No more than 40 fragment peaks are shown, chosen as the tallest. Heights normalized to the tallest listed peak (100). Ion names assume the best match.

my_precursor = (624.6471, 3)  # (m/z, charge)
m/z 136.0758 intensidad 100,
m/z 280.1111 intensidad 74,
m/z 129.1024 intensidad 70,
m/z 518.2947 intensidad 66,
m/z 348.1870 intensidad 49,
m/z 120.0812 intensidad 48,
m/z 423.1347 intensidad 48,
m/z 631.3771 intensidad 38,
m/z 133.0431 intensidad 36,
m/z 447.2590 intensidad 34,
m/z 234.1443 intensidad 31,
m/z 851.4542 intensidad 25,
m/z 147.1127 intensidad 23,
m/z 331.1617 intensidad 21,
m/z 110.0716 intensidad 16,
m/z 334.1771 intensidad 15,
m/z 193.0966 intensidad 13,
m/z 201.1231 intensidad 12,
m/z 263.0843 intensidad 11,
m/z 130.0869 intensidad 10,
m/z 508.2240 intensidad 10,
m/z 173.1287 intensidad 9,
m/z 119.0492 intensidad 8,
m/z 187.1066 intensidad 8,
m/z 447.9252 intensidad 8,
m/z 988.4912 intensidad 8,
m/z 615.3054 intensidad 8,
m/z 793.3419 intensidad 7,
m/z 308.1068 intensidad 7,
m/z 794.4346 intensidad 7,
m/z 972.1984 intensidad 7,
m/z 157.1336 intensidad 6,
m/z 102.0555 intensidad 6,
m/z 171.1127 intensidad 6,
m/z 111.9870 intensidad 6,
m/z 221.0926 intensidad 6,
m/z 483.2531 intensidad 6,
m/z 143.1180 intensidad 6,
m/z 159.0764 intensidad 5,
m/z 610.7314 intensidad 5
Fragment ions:
136.0758,immonium Y
280.1111,a2
129.1024,y1-H2O
518.2947,y5
348.1870,y3
120.0812,immonium F
423.1347,b3
631.3771,y6
133.0431,a1
447.2590,y4
234.1443,y2
851.4542,y8
147.1127,y1
331.1617,y3-NH3
334.1771,internal-GYL
193.0966,internal-GY-CO
130.0869,y1-NH3
793.3419,b6
308.1068,b2
794.4346,y7
102.0555,immonium E
171.1127,internal-AV
221.0926,internal-GY
143.1180,internal-AV-CO
Possible sequences:
1) C[Carbamidomethyl]FDIKEEVGYLAVNSK: near certain, 99%
Modifications: carbamidomethylation on C1
Chemical formula: C83H130N20O27S
Precursor error: +3.2 ppm
Share of listed intensity explained: 85%
Cleavages seen: 11 of 15
Precursor neutral mass: 1870.919 Da
Residues whose order the peaks leave open: C1-F2, I4-E6, E7-V8

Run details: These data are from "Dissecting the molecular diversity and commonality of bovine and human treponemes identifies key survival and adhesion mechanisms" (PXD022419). Sample details: organism: Treponema pedis; material: cell pellet. The protein sample was treated with trypsin for digestion. Spectrometer: Q Exactive.